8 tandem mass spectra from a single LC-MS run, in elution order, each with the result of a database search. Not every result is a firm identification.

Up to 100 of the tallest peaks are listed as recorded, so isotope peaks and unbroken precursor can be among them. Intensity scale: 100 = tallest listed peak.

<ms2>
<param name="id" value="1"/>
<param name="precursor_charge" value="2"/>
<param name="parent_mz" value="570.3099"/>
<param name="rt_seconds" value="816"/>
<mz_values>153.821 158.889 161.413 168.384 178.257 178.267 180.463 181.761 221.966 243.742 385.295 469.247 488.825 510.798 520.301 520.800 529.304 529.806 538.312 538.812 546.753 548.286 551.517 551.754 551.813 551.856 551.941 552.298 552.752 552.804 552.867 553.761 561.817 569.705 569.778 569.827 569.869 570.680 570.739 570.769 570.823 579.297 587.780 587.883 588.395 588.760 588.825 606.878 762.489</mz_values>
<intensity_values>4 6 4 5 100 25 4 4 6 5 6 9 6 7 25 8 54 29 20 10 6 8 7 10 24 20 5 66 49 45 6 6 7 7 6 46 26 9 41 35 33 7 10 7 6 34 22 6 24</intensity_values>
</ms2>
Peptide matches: unidentified

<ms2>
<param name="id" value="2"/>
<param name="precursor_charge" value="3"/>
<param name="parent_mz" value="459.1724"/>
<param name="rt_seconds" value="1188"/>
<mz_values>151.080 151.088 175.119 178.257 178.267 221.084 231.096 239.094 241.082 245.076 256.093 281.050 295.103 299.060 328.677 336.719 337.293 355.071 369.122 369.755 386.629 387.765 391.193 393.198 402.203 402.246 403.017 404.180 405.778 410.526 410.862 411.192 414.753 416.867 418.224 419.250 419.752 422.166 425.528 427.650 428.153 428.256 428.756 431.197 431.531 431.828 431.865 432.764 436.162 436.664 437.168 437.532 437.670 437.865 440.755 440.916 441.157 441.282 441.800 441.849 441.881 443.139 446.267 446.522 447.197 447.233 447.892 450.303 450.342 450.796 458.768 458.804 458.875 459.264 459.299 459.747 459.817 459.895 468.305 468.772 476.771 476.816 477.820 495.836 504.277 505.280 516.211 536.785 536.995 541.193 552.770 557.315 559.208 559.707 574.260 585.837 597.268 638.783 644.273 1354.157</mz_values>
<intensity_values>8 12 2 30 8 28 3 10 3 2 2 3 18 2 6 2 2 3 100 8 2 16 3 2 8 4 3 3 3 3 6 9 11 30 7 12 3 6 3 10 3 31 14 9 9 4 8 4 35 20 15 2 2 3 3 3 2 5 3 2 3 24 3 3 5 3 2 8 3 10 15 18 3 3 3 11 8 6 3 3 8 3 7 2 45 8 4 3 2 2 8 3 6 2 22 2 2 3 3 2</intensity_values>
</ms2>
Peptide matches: no confident match

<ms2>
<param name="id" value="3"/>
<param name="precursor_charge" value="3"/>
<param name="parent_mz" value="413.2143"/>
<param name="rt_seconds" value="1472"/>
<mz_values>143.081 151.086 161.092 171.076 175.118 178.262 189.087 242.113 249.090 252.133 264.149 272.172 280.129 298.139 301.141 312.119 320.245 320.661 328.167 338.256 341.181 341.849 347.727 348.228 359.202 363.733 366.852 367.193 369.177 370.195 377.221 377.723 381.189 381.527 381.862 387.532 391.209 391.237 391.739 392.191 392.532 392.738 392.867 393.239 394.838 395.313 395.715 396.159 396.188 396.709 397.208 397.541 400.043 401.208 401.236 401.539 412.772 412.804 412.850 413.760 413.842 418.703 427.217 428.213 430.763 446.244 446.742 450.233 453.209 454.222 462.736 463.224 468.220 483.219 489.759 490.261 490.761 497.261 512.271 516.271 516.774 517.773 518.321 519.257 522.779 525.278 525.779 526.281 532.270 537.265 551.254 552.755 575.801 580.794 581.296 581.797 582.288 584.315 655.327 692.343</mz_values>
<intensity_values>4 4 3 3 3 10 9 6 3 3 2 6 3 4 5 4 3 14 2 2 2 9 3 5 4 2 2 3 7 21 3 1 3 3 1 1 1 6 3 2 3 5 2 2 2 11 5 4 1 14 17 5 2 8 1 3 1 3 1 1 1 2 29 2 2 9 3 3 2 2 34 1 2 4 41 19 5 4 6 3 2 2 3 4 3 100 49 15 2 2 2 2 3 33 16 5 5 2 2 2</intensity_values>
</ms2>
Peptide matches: {"STASVGRFQER": 0.98}
Elemental formula: C51H84N18O18
Explained intensity: 42%
Protein match: Ribosome biogenesis regulatory protein homolog (RRS1, Q15050)
Organism: Homo sapiens
Order taken from the database: G6-E10
Identified fragments: 175.118 y1, 396.709 y6(2+), 446.244 y7(2+), 489.759 y8(2+), 525.278 y9(2+), 575.801 y10(2+), 189.087 b2, 516.271 y9-H2O(2+), 171.076 b2-H2O, 242.113 b3-H2O, 428.213 b5-H2O, 161.092 a2, 446.742 y7(2+) 13C, 490.261 y8(2+) 13C, 490.761 y8(2+) 13C2, 516.774 y9-H2O(2+) 13C, 525.779 y9(2+) 13C, 526.281 y9(2+) 13C2

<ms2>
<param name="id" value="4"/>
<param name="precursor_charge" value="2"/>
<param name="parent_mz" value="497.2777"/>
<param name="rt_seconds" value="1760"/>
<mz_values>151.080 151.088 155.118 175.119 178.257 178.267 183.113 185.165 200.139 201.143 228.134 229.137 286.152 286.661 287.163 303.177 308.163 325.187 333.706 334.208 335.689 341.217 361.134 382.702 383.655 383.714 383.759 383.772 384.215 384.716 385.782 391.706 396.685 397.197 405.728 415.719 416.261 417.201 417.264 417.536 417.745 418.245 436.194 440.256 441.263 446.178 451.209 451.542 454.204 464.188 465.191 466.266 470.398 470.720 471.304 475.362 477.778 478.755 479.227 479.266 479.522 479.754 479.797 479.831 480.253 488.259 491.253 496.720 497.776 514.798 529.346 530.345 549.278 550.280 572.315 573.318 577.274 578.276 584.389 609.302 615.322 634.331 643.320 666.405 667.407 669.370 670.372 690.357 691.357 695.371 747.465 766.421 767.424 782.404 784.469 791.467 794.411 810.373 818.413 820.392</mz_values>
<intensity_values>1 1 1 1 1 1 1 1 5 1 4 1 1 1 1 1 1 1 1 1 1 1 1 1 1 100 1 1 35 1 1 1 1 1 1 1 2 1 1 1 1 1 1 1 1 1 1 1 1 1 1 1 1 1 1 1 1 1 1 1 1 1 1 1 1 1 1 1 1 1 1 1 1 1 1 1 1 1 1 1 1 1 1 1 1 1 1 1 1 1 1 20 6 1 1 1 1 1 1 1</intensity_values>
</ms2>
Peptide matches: {"NIPPPSVNR": 0.50}
Identified fragments: 175.119 y1, 572.315 y5, 286.661 y5(2+), 669.370 y6, 766.421 y7, 383.714 y7(2+), 440.256 y8(2+), 228.134 b2, 325.187 b3, 308.163 b3-NH3, 200.139 a2, 201.143 a2 13C, 229.137 b2 13C, 287.163 y5(2+) 13C, 384.215 y7(2+) 13C, 384.716 y7(2+) 13C2, 573.318 y5 13C, 670.372 y6 13C, 767.424 y7 13C

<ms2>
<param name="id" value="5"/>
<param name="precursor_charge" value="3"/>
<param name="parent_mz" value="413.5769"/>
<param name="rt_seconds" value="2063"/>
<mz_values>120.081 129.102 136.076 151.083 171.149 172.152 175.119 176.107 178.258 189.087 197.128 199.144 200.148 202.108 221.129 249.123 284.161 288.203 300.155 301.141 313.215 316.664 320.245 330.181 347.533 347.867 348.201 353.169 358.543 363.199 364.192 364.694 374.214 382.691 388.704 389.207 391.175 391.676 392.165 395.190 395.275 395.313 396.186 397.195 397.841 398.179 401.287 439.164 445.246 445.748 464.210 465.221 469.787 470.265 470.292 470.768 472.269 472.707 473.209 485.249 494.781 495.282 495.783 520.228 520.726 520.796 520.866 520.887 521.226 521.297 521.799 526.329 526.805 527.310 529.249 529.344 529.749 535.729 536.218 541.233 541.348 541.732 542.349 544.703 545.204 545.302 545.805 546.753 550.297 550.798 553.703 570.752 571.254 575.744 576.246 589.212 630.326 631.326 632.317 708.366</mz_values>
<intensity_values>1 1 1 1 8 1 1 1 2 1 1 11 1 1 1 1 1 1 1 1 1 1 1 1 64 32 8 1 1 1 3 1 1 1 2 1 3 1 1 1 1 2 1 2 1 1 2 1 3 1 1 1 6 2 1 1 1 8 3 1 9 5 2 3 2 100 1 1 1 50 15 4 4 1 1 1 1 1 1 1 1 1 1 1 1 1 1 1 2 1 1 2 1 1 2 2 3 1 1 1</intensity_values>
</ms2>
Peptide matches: no peptide assigned

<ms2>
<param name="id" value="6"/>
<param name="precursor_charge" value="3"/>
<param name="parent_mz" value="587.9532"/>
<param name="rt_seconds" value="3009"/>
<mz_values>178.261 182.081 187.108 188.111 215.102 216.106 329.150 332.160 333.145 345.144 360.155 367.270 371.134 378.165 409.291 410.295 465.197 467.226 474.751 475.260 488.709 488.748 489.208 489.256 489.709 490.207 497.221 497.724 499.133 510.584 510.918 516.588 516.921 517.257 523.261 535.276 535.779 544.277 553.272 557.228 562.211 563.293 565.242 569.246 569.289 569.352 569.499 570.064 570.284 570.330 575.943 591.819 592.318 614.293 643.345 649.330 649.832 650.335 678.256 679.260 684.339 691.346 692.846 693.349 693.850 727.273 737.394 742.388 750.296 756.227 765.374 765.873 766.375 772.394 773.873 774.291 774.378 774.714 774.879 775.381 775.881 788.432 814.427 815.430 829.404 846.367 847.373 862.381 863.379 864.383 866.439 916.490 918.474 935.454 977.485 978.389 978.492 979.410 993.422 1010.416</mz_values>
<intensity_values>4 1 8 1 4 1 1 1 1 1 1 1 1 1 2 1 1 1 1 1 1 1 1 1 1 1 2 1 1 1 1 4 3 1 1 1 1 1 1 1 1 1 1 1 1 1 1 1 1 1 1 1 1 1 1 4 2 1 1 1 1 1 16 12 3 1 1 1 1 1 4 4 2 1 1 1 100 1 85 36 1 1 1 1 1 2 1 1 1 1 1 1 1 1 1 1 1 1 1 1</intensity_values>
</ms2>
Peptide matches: {"DVYSDLNTQRPYYK": 0.90}
Elemental formula: C79H116N20O26
Explained intensity: 85%
Protein match: TYRO protein tyrosine kinase-binding protein (TYROBP, O43914)
Organism: Homo sapiens
Order taken from the database: D1-V2, N7-K14
Identified fragments: 535.276 y8(2+), 591.819 y9(2+), 649.330 y10(2+), 692.846 y11(2+), 774.378 y12(2+), 516.588 y12(3+), 215.102 b2, 378.165 b3, 465.197 b4, 684.339 y11-NH3(2+), 765.374 y12-H2O(2+), 360.155 b3-H2O, 562.211 b5-H2O, 187.108 a2, 188.111 a2 13C, 216.106 b2 13C, 516.921 y12(3+) 13C, 517.257 y12(3+) 13C2, 535.779 y8(2+) 13C, 592.318 y9(2+) 13C, 649.832 y10(2+) 13C, 650.335 y10(2+) 13C2, 693.349 y11(2+) 13C, 693.850 y11(2+) 13C2, 765.873 y12-H2O(2+) 13C, 766.375 y12-H2O(2+) 13C2, 774.879 y12(2+) 13C, 775.381 y12(2+) 13C2, 775.881 y12(2+) 13C3

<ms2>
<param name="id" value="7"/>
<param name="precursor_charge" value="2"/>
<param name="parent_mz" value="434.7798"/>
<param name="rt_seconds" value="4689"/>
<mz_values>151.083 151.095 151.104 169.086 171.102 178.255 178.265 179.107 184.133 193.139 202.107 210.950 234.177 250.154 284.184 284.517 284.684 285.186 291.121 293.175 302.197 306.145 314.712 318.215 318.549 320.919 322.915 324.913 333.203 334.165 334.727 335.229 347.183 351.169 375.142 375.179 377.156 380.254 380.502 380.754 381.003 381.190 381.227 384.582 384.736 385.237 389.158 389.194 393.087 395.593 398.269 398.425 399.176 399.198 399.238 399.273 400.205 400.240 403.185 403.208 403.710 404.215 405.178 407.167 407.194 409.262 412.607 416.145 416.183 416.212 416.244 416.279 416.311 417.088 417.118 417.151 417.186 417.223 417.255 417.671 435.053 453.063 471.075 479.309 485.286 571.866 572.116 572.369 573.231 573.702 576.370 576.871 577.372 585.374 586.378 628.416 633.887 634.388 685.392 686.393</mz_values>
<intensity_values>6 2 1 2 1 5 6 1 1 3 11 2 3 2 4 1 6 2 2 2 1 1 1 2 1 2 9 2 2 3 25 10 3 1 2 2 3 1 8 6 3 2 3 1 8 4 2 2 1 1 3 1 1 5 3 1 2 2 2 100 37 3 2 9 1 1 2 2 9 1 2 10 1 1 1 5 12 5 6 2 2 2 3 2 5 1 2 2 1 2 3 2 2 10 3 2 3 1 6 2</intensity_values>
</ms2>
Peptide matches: none found

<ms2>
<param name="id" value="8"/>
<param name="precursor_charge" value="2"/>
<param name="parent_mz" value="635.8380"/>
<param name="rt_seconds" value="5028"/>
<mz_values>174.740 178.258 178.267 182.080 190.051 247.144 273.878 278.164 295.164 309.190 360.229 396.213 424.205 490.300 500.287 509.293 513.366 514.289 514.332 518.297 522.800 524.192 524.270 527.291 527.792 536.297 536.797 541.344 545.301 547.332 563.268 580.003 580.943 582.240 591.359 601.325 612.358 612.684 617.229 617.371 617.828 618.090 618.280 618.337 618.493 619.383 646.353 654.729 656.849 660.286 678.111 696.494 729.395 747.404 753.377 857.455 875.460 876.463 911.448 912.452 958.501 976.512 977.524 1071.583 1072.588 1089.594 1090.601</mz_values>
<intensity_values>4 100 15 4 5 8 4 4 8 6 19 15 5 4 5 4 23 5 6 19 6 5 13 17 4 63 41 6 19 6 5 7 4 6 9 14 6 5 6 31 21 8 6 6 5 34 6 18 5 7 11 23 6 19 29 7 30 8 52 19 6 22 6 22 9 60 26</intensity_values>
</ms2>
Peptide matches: {"VFIGTGATGATLY": 0.99}
Elemental formula: C59H91N13O18
Explained intensity: 42%
Protein match: Cytochrome c oxidase subunit NDUFA4 (NDUFA4, O00483)
Organism: Homo sapiens
Order taken from the database: V1-F2, G4-T5, G6-A7, G9-A10
Identified fragments: 182.080 y1, 295.164 y2, 396.213 y3, 524.270 y5, 753.377 y8, 911.448 y10, 247.144 b2, 360.229 b3, 518.297 b5, 646.353 b7, 747.404 b8, 875.460 b10, 976.512 b11, 1089.594 b12, 500.287 b5-H2O, 729.395 b8-H2O, 857.455 b10-H2O, 958.501 b11-H2O, 1071.583 b12-H2O, 490.300 a5, 876.463 b10 13C, 912.452 y10 13C, 977.524 b11 13C, 1072.588 b12-H2O 13C, 1090.601 b12 13C

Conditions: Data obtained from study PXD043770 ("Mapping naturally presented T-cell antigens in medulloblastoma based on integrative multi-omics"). The sample was taken from Homo sapiens. Sample details: material: brain tumor tissue; clinical group: medulloblastoma; extract: HLA class I immunoprecipitation (W6/32). No protease was added before measurement. The mass spectrometer used was Orbitrap Fusion Lumos, with CID as the fragmentation method.